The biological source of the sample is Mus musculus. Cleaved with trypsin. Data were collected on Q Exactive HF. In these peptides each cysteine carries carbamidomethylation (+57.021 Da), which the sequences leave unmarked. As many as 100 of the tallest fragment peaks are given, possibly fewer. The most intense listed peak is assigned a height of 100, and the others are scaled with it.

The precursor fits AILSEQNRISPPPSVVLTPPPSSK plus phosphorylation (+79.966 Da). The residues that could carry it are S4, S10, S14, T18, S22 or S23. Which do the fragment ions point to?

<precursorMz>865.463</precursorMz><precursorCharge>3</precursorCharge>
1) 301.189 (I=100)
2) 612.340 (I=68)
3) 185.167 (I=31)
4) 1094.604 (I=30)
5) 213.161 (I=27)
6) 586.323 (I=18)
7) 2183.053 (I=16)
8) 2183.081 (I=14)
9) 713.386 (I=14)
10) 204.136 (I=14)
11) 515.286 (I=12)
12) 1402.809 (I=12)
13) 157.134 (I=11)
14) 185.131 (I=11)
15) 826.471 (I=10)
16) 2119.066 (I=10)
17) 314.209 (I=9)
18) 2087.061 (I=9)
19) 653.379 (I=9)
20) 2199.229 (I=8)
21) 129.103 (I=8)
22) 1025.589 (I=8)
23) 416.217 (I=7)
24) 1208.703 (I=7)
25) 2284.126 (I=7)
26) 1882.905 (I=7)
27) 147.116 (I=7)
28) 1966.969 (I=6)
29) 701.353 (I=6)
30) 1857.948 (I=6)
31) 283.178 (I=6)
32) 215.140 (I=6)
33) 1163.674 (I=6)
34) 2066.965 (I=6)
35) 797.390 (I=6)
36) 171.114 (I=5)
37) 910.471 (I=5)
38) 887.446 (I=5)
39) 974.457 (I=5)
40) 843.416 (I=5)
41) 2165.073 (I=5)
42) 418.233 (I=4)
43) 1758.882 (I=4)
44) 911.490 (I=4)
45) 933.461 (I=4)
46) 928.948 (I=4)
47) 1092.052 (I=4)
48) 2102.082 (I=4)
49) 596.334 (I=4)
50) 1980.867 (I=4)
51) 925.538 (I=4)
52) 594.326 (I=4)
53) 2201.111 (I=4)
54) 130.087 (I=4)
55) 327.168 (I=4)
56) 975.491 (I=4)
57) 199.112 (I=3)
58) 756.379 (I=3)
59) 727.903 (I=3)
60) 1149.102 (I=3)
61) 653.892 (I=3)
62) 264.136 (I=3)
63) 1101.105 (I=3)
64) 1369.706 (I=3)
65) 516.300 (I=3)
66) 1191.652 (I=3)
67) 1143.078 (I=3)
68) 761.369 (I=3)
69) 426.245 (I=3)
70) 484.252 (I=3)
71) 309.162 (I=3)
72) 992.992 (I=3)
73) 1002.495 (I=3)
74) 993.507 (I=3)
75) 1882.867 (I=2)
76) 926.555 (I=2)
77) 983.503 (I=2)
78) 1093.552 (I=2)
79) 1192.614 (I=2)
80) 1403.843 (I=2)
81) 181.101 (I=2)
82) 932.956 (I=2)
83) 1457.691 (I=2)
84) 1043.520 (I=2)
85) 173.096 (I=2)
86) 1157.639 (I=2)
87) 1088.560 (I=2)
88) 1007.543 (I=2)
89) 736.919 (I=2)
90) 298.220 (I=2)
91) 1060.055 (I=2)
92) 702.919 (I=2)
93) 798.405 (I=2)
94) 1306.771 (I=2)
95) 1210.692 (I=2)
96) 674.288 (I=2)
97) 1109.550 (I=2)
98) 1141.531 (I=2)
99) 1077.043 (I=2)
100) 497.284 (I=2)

Result: site S10, AILSEQNRIS[+79.9663]PPPSVVLTPPPSSK. A modification at S10 accounts for y13^2 at 653.379, y12 at 1208.703 and y14 at 1402.809, whereas one at S14 does not. Fits S10, not S4: b7 at 756.379 and b9 at 1025.589. The ion evidence from y7 at 713.386, y8 at 826.471 and y14 at 1402.809 matches a modified S10 and not a modification on T18.

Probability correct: 95%
Marked peaks: y1-H2O (129.103) | y1-NH3 (130.087) | y1 (147.116) | a2 (157.134) | b2 (185.131) | b3 (298.220) | ILS internal (314.209) | y4 (418.233) | y5-H2O (497.284) | y5 (515.286) | y6-H2O (594.326) | b11-H3PO4^2 (596.334) | y6 (612.340) | y13^2 (653.379) | y7 (713.386) | b7 (756.379) | y8 (826.471) | y17-NH3^2 (911.490) | y9 (925.538) | b18-NH3^2 (983.503) | b9 (1025.589) | b10-H3PO4 (1094.604) | y21^2 (1149.102) | b11-H3PO4 (1191.652) | y12 (1208.703) | y14 (1402.809) | y21-H3PO4 (2199.229)